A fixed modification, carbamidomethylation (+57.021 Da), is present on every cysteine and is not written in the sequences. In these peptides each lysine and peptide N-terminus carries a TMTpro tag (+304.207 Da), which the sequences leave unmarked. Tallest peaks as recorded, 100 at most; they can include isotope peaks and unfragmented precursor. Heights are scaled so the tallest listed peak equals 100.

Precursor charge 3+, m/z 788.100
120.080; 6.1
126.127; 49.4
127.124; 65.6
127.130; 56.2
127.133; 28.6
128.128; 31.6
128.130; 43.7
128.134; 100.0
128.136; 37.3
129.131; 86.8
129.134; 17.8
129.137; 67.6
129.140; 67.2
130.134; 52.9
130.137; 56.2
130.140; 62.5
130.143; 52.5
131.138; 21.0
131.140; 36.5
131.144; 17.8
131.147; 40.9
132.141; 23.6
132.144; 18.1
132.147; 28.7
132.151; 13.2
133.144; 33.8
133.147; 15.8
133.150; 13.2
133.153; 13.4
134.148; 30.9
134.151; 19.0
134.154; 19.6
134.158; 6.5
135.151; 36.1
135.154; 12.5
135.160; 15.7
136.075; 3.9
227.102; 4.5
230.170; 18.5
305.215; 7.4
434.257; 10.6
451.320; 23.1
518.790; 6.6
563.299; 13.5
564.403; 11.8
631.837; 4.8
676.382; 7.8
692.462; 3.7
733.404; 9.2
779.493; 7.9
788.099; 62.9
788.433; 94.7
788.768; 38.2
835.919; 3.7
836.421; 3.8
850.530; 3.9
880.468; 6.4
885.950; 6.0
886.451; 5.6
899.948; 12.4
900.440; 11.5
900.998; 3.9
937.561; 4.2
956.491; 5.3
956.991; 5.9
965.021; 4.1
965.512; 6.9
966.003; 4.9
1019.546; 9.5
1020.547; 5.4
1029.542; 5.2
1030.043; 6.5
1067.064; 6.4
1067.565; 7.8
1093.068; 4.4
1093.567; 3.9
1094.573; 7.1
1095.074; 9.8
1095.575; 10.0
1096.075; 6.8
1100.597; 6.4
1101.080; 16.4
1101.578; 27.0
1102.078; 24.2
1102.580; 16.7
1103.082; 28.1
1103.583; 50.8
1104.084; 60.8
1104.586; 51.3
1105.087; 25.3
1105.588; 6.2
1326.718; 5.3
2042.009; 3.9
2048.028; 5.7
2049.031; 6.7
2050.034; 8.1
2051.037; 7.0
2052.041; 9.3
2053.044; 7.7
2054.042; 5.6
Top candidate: EELGFRPEYSASQLK
Conf.: secure
Also possible: -
Calculated mass: 2361.2826 Da
Intensity explained: 77%
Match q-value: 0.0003
From protein: Poly [ADP-ribose] polymerase 1 (PARP1, P09874)
Residues: 168-182
Residues the ladder does not order: P7-E8
Fragment matches: 120.080 [Imm-F], 126.127 [reporter], 127.124 [reporter], 127.130 [reporter], 127.133 [reporter], 128.128 [reporter], 128.130 [reporter], 128.134 [reporter], 128.136 [reporter], 129.131 [reporter], 129.134 [reporter], 129.137 [reporter], 129.140 [reporter], 130.134 [reporter], 130.137 [reporter], 130.140 [reporter], 130.143 [reporter], 131.138 [reporter], 131.140 [reporter], 131.144 [reporter], 131.147 [reporter], 132.141 [reporter], 132.144 [reporter], 132.147 [reporter], 132.151 [reporter], 133.144 [reporter], 133.147 [reporter], 133.150 [reporter], 133.153 [reporter], 134.148 [reporter], 134.151 [reporter], 134.154 [reporter], 134.158 [reporter], 135.151 [reporter], 135.154 [reporter], 135.160 [reporter], 136.075 [Imm-Y], 305.215 [cleaved tag], 434.257 [b1], 451.320 [y1], 518.790 [b6++], 563.299 [b2], 564.403 [y2], 631.837 [b8++], 676.382 [b3], 692.462 [y3], 733.404 [b4], 779.493 [y4], 788.099 [p+++], 788.433 [p+++ 13C], 788.768 [p+++ 13C2], 835.919 [b12++], 836.421 [b12++ 13C], 850.530 [y5], 880.468 [b5], 899.948 [b13++], 937.561 [y6], 956.491 [b14++], 956.991 [b14++ 13C], 965.021 [y14++], 1019.546 [b6-NH3], 1020.547 [b6-NH3 13C], 1326.718 [y9]

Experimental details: organism=Homo sapiens. Cell lysis in 8 M urea/EPPS, reduction (TCEP), alkylation (iodoacetamide), chloroform-methanol precipitation, Lys-C/trypsin digestion, TMTpro/TMTproD labelling with bridge channel, pooling, Sep-Pak desalting; Orbitrap Exploris 480 / Eclipse LC-MS/MS. Sample conditions: material: cells. Peptides were produced with trypsin as the protease. Fragmentation method: HCD.